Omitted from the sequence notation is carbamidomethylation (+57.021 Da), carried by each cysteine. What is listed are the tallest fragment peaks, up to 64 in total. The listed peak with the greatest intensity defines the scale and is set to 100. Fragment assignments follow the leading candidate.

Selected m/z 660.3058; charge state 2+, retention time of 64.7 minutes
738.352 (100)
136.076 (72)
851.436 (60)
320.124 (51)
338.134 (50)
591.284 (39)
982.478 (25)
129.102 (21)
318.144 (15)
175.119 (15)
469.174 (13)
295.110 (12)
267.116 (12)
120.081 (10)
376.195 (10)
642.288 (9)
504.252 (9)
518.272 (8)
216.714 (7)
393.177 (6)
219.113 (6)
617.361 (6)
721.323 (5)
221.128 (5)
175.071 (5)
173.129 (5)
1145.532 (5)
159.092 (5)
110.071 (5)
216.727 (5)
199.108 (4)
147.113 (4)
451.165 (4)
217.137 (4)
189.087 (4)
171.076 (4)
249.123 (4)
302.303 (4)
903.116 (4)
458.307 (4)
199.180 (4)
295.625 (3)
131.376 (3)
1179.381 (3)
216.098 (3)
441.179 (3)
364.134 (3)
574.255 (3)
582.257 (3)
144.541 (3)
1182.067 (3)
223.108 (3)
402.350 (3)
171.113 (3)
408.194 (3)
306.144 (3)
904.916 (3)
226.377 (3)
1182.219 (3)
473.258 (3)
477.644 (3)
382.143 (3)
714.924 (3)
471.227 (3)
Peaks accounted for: y1 175.119, y3 376.195, y4 504.252, y5 591.284, y6 738.352, y7 851.436, y8 982.478, y9 1145.532, b2 175.071, b3 338.134, b4 469.174, b5 582.257, y5-NH3 574.255, y6-NH3 721.323, b3-H2O 320.124, b4-H2O 451.165, a4 441.179, int(SQ) 216.098, int(YM-CO) 267.116, int(YM) 295.110, int(SYM-H2O) 364.134, int(SYM) 382.143, int(YMI) 408.194, Imm-F 120.081, Imm-Y 136.076
Candidate: SSYMIFSQSNR
Certainty: 99%
Mods: none; Elemental formula: C56H86N16O19S; Calculated monoisotopic mass: 1318.5976 Da; Intensity explained: 73%; Backbone bonds with an ion: 8 of 10; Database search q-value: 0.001; Protein's organism: Phaffia rhodozyma; Cleavage: one end was not made by the enzyme; Residues whose order the peaks leave open: S9-N10

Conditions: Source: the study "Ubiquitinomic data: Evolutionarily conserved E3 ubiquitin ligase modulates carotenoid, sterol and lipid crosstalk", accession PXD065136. Sample from Phaffia rhodozyma. The sample: strain: CBS 6938; genotype: wild type; material: cells; time: 12 h culture; extract: K-ε-GG ubiquitin remnant peptide enrichment. The digestion used trypsin. Acquisition details: instrument Q Exactive HF-X, fragmentation HCD.